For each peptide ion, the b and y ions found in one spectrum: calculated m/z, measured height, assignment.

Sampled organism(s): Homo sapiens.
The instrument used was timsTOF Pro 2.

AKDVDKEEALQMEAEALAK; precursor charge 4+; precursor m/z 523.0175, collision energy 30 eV
-----
331.234 | 381 = y3
402.271 | 538 = y4
458.225 | 178 = b8^2
529.262 | 395 = b5
531.314 | 354 = y5
550.285 | 1000 = b10^2
602.351 | 365 = y6
614.314 | 330 = b11^2
657.357 | 376 = b6
731.393 | 292 = y7
862.434 | 232 = y8
915.442 | 338 = b8
986.479 | 122 = b9
-----

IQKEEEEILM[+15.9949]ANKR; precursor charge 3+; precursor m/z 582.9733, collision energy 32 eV
-----
242.150 | 504 = b2
318.168 | 559 = y5^2
374.710 | 410 = y6^2
417.257 | 599 = y3
443.711 | 571 = b7^2
488.294 | 657 = y4
495.774 | 477 = y8^2
499.287 | 261 = b4
556.795 | 586 = b9^2
624.816 | 663 = y10^2
628.330 | 195 = b5
635.329 | 407 = y5
689.338 | 319 = y11^2
748.413 | 438 = y6
753.385 | 1000 = y12^2
757.373 | 222 = b6
817.414 | 456 = y13^2
861.497 | 280 = y7
886.415 | 581 = b7
990.540 | 258 = y8
999.499 | 210 = b8
1119.583 | 30 = y9
1377.668 | 167 = y11
-----

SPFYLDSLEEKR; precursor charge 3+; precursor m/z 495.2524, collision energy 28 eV
-----
332.160 | 324 = b3
432.257 | 1000 = y3
438.725 | 780 = y7^2
495.224 | 567 = b4
495.267 | 741 = y8^2
561.299 | 452 = y4
576.798 | 745 = y9^2
650.333 | 865 = y10^2
674.383 | 398 = y5
698.859 | 865 = y11^2
723.335 | 471 = b6
761.415 | 633 = y6
810.367 | 444 = b7
876.442 | 518 = y7
989.526 | 189 = y8
-----

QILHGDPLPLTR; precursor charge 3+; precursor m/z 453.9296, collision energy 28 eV
-----
243.655 | 155 = y4^2
332.674 | 183 = b6^2
381.201 | 110 = b7^2
389.251 | 125 = y3
406.237 | 120 = y7^2
434.748 | 149 = y8^2
437.743 | 155 = b8^2
486.269 | 96 = b9^2
486.303 | 1000 = y4
492.293 | 200 = b4
503.277 | 140 = y9^2
549.314 | 87 = b5
559.819 | 42 = y10^2
599.388 | 177 = y5
616.362 | 133 = y11^2
664.341 | 395 = b6
696.440 | 179 = y6
761.394 | 133 = b7
811.467 | 184 = y7
868.489 | 54 = y8
874.478 | 101 = b8
-----

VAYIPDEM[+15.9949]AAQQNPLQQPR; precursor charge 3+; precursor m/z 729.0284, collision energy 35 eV
-----
272.172 | 697 = y2
334.176 | 736 = b3
369.716 | 697 = y6^2
400.230 | 675 = y3
426.738 | 736 = y7^2
447.260 | 450 = b4
490.767 | 961 = y8^2
528.289 | 615 = y4
544.313 | 420 = b5
554.797 | 559 = y9^2
590.315 | 398 = y10^2
641.373 | 480 = y5
659.340 | 351 = b6
738.426 | 1000 = y6
788.383 | 480 = b7
852.469 | 325 = y7
869.912 | 571 = y15^2
980.527 | 649 = y8
1006.455 | 359 = b9
1007.986 | 563 = y17^2
1108.586 | 372 = y9
1205.551 | 624 = b11
1250.660 | 390 = y11
-----

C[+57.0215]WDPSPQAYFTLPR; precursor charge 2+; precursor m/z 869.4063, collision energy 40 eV
-----
272.172 | 142 = y2
347.117 | 592 = b2
385.256 | 266 = y3
462.144 | 1000 = b3
486.303 | 376 = y4
559.197 | 361 = b4
633.372 | 270 = y5
646.229 | 397 = b5
743.282 | 212 = b6
796.435 | 292 = y6
867.472 | 247 = y7
871.340 | 296 = b7
942.377 | 82 = b8
995.531 | 146 = y8
1092.584 | 174 = y9
1105.441 | 185 = b9
1179.616 | 242 = y10
1252.509 | 96 = b10
1276.668 | 225 = y11
1353.557 | 176 = b11
1391.695 | 148 = y12
1466.641 | 51 = b12
-----

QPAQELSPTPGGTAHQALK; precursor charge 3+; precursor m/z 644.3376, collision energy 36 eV
-----
297.156 | 258 = b3
413.233 | 715 = y8^2
441.743 | 331 = y9^2
459.293 | 406 = y4
490.270 | 1000 = y10^2
540.793 | 439 = y11^2
554.257 | 171 = b5
589.320 | 501 = y12^2
596.352 | 190 = y5
632.836 | 387 = y13^2
667.341 | 222 = b6
667.389 | 268 = y6
753.899 | 331 = y15^2
754.373 | 485 = b7
768.436 | 309 = y7
825.458 | 295 = y8
853.447 | 144 = y17^2
882.479 | 165 = y9
952.473 | 76 = b9
979.532 | 377 = y10
1080.580 | 247 = y11
1163.569 | 236 = b12
1264.664 | 228 = y13
-----

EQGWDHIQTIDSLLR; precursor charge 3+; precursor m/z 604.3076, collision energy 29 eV
-----
488.319 | 422 = y4
598.343 | 498 = y10^2
603.346 | 445 = y5
716.430 | 585 = y6
777.407 | 1000 = y13^2
817.478 | 399 = y7
945.536 | 346 = y8
-----

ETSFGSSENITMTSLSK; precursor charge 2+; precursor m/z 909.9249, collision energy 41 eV
-----
434.261 | 1000 = y4
522.219 | 324 = b5
535.309 | 731 = y5
666.349 | 683 = y6
767.397 | 552 = y7
825.326 | 1000 = b8
880.481 | 1000 = y8
994.524 | 973 = y9
1052.453 | 697 = b10
1123.566 | 627 = y10
1210.598 | 724 = y11
1297.630 | 676 = y12
1354.652 | 627 = y13
-----

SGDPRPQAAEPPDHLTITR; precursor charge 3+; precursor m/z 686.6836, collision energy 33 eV
-----
389.251 | 561 = y3
476.764 | 469 = y8^2
490.298 | 1000 = y4
505.239 | 561 = b10^2
513.242 | 420 = b5
525.291 | 870 = y9^2
603.382 | 332 = y5
728.334 | 645 = b14^2
738.353 | 305 = b7
740.441 | 553 = y6
809.390 | 466 = b8
855.468 | 302 = y7
880.427 | 485 = b9
899.982 | 233 = y16^2
942.466 | 344 = b18^2
952.521 | 473 = y8
1009.470 | 683 = b10
1049.574 | 405 = y9
-----

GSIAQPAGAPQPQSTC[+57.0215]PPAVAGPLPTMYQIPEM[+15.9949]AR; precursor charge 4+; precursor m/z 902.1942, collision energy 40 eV
-----
329.182 | 660 = b4
619.287 | 1000 = y5
625.330 | 616 = b7
676.820 | 962 = y11^2
732.371 | 535 = y6
733.363 | 271 = y12^2
753.389 | 824 = b9
781.889 | 283 = y13^2
860.429 | 679 = y7
978.500 | 723 = b11
979.497 | 358 = y18^2
1028.024 | 849 = y19^2
1255.581 | 642 = y10
1352.634 | 390 = y11
-----

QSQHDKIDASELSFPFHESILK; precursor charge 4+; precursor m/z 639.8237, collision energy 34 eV
-----
260.197 | 386 = y2
373.281 | 288 = y3
460.313 | 285 = y4
485.771 | 597 = y8^2
512.246 | 362 = b9^2
555.762 | 712 = b10^2
559.306 | 748 = y9^2
589.356 | 798 = y5
596.242 | 597 = b5
602.822 | 466 = y10^2
620.284 | 828 = b11^2
659.364 | 442 = y11^2
676.826 | 780 = b12^2
720.342 | 297 = b13^2
723.885 | 214 = y12^2
724.337 | 252 = b6
726.414 | 1000 = y6
767.401 | 395 = y13^2
793.876 | 237 = b14^2
802.920 | 395 = y14^2
837.421 | 341 = b7
860.433 | 386 = y15^2
873.483 | 816 = y7
915.936 | 487 = b16^2
952.448 | 140 = b8
970.536 | 220 = y8
984.466 | 350 = b17^2
1023.485 | 184 = b9
1117.604 | 252 = y9
1204.636 | 463 = y10
-----

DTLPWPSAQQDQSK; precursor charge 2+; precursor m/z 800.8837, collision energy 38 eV
-----
330.166 | 340 = b3
427.219 | 513 = b4
477.230 | 398 = y4
605.289 | 524 = y5
613.298 | 531 = b5
733.348 | 44 = y6
804.385 | 417 = y7
868.420 | 476 = b8
891.417 | 302 = y8
988.469 | 1000 = y9
996.479 | 125 = b9
1174.549 | 402 = y10
1271.601 | 210 = y11
-----

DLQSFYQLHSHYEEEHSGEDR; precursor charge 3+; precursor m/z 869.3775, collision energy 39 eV
-----
290.146 | 968 = y2
357.177 | 847 = b3
563.242 | 837 = y5
591.277 | 574 = b5
700.301 | 1000 = y6
754.341 | 89 = b6
806.325 | 900 = y13^2
829.344 | 379 = y7
862.867 | 705 = y14^2
926.896 | 505 = y15^2
958.386 | 558 = y8
1008.428 | 826 = y16^2
1081.962 | 547 = y17^2
1087.429 | 258 = y9
1125.478 | 695 = y18^2
1132.542 | 710 = b9
1189.507 | 542 = y19^2
1246.049 | 384 = y20^2
-----